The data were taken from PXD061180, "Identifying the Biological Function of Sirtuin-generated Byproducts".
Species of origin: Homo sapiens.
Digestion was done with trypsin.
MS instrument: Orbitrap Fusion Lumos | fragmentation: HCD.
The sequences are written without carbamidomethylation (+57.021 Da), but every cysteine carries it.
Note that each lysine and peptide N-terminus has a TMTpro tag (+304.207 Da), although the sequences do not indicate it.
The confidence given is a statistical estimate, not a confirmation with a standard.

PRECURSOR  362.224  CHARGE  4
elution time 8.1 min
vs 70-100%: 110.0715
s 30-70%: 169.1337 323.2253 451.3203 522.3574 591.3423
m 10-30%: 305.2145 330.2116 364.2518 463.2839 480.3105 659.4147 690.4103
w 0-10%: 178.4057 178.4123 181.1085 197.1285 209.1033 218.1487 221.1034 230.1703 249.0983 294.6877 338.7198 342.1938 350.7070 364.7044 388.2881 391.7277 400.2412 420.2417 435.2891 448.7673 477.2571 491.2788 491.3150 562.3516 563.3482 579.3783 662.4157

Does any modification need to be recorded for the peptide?
No, none.

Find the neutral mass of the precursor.
1444.867 Da, which is the difference m/z − 1.00728 multiplied by 4.

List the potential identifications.
#1 PVSAQHAK, 99%

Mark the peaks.
  110.07 imm(H)
  305.21 cleaved tag
  330.21 y3++
  451.32 y1+
  522.36 y2+
  659.41 b4+

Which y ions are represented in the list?
y1, y2 and y3.

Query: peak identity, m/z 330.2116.
The signal at m/z 330.2116 corresponds to y3++, namely the last 3 residues (HAK), charge 2+.

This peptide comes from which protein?
Polypyrimidine tract-binding protein 1 (PTBP1, P26599), residues 231 to 238.